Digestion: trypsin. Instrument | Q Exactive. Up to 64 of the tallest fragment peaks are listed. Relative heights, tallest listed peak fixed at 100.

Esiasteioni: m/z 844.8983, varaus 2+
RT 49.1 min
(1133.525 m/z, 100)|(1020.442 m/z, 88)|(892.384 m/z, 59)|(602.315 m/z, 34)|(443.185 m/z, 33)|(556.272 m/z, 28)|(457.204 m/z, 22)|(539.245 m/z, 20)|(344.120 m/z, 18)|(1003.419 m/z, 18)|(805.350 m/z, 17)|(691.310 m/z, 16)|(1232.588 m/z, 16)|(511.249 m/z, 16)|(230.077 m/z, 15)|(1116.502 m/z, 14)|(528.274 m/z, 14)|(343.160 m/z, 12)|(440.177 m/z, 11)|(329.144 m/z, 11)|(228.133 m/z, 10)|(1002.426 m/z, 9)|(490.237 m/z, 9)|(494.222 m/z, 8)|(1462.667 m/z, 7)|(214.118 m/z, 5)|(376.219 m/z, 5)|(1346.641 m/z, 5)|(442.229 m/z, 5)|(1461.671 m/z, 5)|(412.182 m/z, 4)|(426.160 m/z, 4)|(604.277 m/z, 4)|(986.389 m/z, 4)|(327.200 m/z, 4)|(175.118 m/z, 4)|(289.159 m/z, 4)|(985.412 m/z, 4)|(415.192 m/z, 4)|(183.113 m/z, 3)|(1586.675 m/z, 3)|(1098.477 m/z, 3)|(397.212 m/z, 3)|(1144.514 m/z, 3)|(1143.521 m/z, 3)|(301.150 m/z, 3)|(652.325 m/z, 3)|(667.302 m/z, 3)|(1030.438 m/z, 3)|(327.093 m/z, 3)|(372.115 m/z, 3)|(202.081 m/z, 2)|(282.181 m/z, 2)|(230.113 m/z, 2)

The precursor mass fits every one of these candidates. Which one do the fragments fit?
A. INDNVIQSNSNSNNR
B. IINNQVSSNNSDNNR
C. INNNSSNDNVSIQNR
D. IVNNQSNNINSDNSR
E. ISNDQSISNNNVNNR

Result: A, INDNVIQSNSNSNNR. Series b and y, matched ions: 16 for A, 2 for B, 4 for C, 2 for D and 2 for E.

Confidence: 99%
Labelled peaks:
| m/z | ion |
|---|---|
| 175.118 | y1 |
| 202.081 | internal-SN |
| 214.118 | internal-NV |
| 228.133 | b2 |
| 230.077 | internal-ND |
| 289.159 | y2 |
| 327.200 | internal-NVI |
| 329.144 | internal-DNV |
| 343.160 | b3 |
| 344.120 | internal-NDN |
| 440.177 | b4-NH3 |
| 442.229 | internal-DNVI |
| 443.185 | internal-NDNV |
| 457.204 | b4 |
| 490.237 | y4 |
| 528.274 | a5 |
| 539.245 | b5-NH3 |
| 556.272 | b5 |
| 604.277 | y5 |
| 652.325 | b6-NH3 |
| 691.310 | y6 |
| 805.350 | y7 |
| 892.384 | y8 |
| 1002.426 | y9-H2O |
| 1003.419 | y9-NH3 |
| 1020.442 | y9 |
| 1116.502 | y10-NH3 |
| 1133.525 | y10 |
| 1232.588 | y11 |
| 1346.641 | y12 |
| 1461.671 | y13 |
| 1462.667 | y13 M+1 |